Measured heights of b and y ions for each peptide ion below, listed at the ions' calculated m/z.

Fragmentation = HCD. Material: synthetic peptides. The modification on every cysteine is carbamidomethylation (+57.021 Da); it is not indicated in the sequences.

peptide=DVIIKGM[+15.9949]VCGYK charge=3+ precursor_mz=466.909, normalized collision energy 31
<peaks>
    147.113 | 16% <y1+>
    215.103 | 43% <b2+>
    310.176 | 5% <y2+>
    328.187 | 3% <b3+>
    367.198 | 8% <y3+>
    479.728 | 100% <y8++>
    527.228 | 14% <y4+>
    536.270 | 57% <y9++>
    592.812 | 46% <y10++>
    626.297 | 7% <y5+>
    773.332 | 4% <y6+>
    830.354 | 59% <y7+>
    958.448 | 39% <y8+>
    1071.533 | 2% <y9+>
</peaks>

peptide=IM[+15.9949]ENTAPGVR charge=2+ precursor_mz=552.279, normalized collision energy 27
<peaks>
    175.119 | 5% <y1+>
    261.127 | 32% <b2+>
    331.209 | 2% <y3+>
    390.169 | 10% <b3+>
    428.262 | 46% <y4+>
    495.737 | 34% <y9++>
    499.299 | 20% <y5+>
    504.212 | 4% <b4+>
    600.346 | 18% <y6+>
    605.260 | 3% <b5+>
    676.297 | 5% <b6+>
    714.389 | 28% <y7+>
    843.432 | 100% <y8+>
    990.467 | 8% <y9+>
</peaks>

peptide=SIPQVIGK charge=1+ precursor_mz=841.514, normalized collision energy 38
<peaks>
    147.113 | 16% <y1+>
    201.123 | 12% <b2+>
    204.134 | 83% <y2+>
    298.176 | 8% <b3+>
    317.218 | 80% <y3+>
    416.287 | 69% <y4+>
    426.235 | 13% <b4+>
    525.303 | 14% <b5+>
    544.345 | 10% <y5+>
    641.398 | 100% <y6+>
</peaks>

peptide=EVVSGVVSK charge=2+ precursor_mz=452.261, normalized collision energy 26
<peaks>
    147.113 | 3% <y1+>
    229.118 | 16% <b2+>
    234.145 | 13% <y2+>
    288.671 | 2% <y6++>
    328.187 | 2% <b3+>
    333.213 | 12% <y3+>
    338.205 | 17% <y7++>
    432.282 | 3% <y4+>
    489.303 | 29% <y5+>
    576.335 | 100% <y6+>
    675.404 | 64% <y7+>
    774.472 | 1% <y8+>
</peaks>

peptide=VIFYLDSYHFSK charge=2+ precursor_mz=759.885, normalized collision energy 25
<peaks>
    147.113 | 3% <y1+>
    213.160 | 61% <b2+>
    234.145 | 11% <y2+>
    360.228 | 32% <b3+>
    381.213 | 14% <y3+>
    498.743 | 4% <y8++>
    518.272 | 10% <y4+>
    523.292 | 15% <b4+>
    580.275 | 9% <y9++>
    636.376 | 5% <b5+>
    653.809 | 100% <y10++>
    681.336 | 6% <y5+>
    710.351 | 15% <y11++>
    751.403 | 5% <b6+>
    768.367 | 19% <y6+>
    883.394 | 47% <y7+>
    996.479 | 50% <y8+>
    1001.498 | 1% <b8+>
    1138.557 | 6% <b9+>
    1159.542 | 45% <y9+>
    1285.625 | 4% <b10+>
    1306.610 | 64% <y10+>
    1372.657 | 2% <b11+>
</peaks>

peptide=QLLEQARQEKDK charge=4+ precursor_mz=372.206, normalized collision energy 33
<peaks>
    147.113 | 80% <y1+>
    195.621 | 2% <y3++>
    242.150 | 5% <b2+>
    262.140 | 90% <y2+>
    292.163 | 5% <y7+++>
    355.234 | 2% <b3+>
    390.235 | 20% <y3+>
    402.222 | 18% <y6++>
    415.558 | 3% <y10+++>
    437.741 | 60% <y7++>
    447.237 | 5% <b11+++>
    501.770 | 80% <y8++>
    519.277 | 7% <y4+>
    566.291 | 100% <y9++>
    622.833 | 18% <y10++>
    647.336 | 5% <y5+>
    803.437 | 2% <y6+>
    874.474 | 12% <y7+>
    1002.533 | 3% <y8+>
</peaks>